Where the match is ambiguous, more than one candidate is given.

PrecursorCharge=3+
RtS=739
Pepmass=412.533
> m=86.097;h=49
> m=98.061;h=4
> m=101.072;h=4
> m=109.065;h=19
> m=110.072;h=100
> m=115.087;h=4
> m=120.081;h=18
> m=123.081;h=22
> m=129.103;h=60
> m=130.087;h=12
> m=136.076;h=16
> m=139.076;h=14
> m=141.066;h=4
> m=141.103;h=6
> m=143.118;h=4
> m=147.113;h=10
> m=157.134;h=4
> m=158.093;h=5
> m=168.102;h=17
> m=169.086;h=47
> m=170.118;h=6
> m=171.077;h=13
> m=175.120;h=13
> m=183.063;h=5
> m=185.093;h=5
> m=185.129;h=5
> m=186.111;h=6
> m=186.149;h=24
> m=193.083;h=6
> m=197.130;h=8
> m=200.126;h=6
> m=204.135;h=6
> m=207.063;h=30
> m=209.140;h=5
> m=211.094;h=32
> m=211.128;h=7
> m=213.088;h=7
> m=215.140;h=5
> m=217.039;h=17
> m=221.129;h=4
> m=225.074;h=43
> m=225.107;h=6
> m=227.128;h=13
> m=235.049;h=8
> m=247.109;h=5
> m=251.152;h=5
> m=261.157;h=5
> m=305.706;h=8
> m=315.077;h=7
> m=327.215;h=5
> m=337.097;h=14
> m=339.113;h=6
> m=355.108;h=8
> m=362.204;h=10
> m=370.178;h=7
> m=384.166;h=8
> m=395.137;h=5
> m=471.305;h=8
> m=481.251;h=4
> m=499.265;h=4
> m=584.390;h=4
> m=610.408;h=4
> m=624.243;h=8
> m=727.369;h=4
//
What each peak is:
147.113: y1
204.135: y2
261.157: y3
362.204: y4
499.265: y5
727.369: y7
481.251: y9(2+)
624.243: b5
129.103: y1-18
130.087: y1-17
395.137: b3-17
247.109: a2
384.166: a3
86.097: immonium L/I
101.072: immonium Q
110.072: immonium H
136.076: immonium Y
Match: [Gln->pyro-Glu]-QYHPDLHTGGK
How sure: 0.99
Close rivals: none
Explained intensity: 37% | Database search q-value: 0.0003 | Source protein: Chaperone protein DnaJ (dnaJ, A0A0K2GHP4) | Residues: 33-43 | Protein's organism: Nitrospira moscoviensis

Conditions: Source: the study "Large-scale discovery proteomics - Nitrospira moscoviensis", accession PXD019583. The sample comes from Nitrospira moscoviensis. Deep discovery proteomics of the nitrite-oxidizing bacterium Nitrospira moscoviensis grown on nitrite in a membrane bioreactor, to confirm expression of a genome-scale metabolic model. A soluble/whole-cell protein digest was split into 8 high pH reversed-phase fractions, and a membrane protein fraction was digested with five protease schemes; each was injected in duplicate. Sample conditions: strain: M-1; genome: NZ_CP011801.1; material: cells; medium: NOB mineral salts medium with nitrite; setting: membrane bioreactor, steady state; extract: membrane protein fraction (DDM solubilised). Proteins were digested with trypsin. Instrument for these spectra: Q Exactive.